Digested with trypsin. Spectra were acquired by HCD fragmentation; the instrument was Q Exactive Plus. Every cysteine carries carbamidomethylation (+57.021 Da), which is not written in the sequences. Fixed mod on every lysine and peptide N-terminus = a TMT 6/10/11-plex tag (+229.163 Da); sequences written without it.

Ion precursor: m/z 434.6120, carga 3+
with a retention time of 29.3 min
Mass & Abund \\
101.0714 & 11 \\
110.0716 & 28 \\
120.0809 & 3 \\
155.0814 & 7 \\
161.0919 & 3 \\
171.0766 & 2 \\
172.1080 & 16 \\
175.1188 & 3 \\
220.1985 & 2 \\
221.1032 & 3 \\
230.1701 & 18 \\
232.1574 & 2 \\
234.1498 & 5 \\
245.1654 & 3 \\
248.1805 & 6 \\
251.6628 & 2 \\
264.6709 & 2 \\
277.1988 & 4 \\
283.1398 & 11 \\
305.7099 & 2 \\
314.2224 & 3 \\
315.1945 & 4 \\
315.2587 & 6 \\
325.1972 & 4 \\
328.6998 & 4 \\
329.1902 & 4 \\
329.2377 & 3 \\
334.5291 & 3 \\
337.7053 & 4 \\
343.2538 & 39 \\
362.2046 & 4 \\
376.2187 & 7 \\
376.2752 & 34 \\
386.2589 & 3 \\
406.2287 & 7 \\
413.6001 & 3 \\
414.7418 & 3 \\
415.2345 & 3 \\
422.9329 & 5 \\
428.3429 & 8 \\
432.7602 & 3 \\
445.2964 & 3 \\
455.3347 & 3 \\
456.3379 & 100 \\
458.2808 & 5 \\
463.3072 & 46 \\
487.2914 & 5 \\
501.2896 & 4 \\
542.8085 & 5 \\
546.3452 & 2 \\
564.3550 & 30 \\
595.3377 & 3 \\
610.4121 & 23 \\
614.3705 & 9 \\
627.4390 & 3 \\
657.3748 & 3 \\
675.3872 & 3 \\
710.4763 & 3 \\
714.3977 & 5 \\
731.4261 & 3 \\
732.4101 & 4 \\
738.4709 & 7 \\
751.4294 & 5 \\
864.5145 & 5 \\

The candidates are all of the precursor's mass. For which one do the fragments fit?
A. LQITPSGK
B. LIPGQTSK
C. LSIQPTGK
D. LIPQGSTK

LIPGQTSK (B). Matched b and y ions stand at 2 for A, 8 for B, 2 for C and 5 for D.

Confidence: confident, 99%
Assigned peaks:
ion	m/z
y1	376.2752
y2	463.3072
y2(2+)	232.1574
y3	564.3550
b1	343.2538
b2	456.3379
b4	610.4121
b5	738.4709
y2-18	445.2964
y3-18	546.3452
y4-17	675.3872
y4-18(2+)	337.7053
y5-18	731.4261
y5-17	732.4101
y6-18(2+)	414.7418
y6-17(2+)	415.2345
a1	315.2587
a2	428.3429
a5	710.4763
int. PG	155.0814
int. PGQ	283.1398
Q immonium	101.0714
tag ion	230.1701